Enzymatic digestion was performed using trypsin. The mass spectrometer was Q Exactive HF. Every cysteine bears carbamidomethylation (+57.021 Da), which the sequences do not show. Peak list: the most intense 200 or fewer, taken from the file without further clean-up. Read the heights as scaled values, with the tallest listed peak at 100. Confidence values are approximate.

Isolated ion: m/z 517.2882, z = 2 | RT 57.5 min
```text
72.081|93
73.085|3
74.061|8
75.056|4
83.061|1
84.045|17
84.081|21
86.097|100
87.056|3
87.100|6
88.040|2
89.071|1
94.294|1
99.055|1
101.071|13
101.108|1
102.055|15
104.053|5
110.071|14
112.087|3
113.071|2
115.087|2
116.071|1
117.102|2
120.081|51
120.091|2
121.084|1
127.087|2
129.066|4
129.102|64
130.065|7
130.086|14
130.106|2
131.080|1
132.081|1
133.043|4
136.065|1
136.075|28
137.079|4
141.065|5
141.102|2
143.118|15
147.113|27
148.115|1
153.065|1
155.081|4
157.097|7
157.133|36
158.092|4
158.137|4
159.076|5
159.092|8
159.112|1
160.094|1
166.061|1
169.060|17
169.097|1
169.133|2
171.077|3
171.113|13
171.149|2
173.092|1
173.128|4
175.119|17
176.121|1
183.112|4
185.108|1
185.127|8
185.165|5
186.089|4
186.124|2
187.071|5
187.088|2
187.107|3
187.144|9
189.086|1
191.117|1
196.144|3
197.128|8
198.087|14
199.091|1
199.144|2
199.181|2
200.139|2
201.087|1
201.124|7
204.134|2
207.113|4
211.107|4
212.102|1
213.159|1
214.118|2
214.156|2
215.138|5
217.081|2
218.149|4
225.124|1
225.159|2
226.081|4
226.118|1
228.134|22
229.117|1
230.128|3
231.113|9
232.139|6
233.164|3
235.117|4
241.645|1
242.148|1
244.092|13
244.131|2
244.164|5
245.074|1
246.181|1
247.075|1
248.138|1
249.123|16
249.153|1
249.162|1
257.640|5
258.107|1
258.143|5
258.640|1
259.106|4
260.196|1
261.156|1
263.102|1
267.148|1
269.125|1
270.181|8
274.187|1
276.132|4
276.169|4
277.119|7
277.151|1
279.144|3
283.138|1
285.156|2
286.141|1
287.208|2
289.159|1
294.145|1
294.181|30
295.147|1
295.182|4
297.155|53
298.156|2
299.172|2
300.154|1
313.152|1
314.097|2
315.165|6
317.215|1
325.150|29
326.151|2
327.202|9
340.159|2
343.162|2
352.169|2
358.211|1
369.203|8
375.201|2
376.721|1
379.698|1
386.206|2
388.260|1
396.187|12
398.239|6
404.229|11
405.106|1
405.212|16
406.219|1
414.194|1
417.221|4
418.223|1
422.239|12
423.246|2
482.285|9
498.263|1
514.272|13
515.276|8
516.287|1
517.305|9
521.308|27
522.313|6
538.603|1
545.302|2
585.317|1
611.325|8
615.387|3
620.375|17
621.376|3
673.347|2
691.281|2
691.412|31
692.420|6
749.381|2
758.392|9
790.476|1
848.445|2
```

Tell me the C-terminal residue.
K, lysine.

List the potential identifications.
  EGGVAVVQFK [99%]

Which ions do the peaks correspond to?
- 72.08: imm(V)
- 129.10: y1-18
- 120.08: imm(F)
- 691.41: y6
- 294.18: y2
- 325.15: b4-18
- 147.11: y1
- 521.31: y4
- 228.13: internal GVA
- 84.08: imm(K-17)
- 169.06: b2-18
- 84.05: imm(E-18)
- 620.38: y5
- 405.21: y3-17
- 102.06: a1
- 130.09: y1-17
- 101.07: imm(Q)
- 244.09: b3
- 422.24: y3
- 396.19: b5-18
- 404.23: y3-18
- 327.20: internal VVQ
- 270.18: internal VAV
- 315.17: a4
- 522.31: y4 isotope
- 692.42: y6 isotope
- 398.24: internal AVVQ
- 159.08: a2
- 187.07: b2
- 226.08: b3-18
- 276.17: y2-18
- 295.18: y2 isotope
- 73.09: imm(V) isotope
- 621.38: y5 isotope
- 375.20: internal VQF
- 343.16: b4
- 214.12: internal GGV
- 285.16: internal GGVA
- 423.25: y3 isotope
- 130.11: y1-18 isotope
- 326.15: b4-18 isotope
- 414.19: b5
- 406.22: y3-17 isotope
- 148.12: y1 isotope
- 790.48: y7
- 101.11: imm(K)
- 277.15: y2-17
- 121.08: imm(F) isotope

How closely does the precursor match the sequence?
Against the calculated m/z of 517.2875, the error is +1.4 ppm.

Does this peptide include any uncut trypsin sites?
None were missed.

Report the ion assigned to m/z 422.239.
Ion: y3. m/z: 422.239. Corresponds to the last 3 residues (QFK), charge 1+.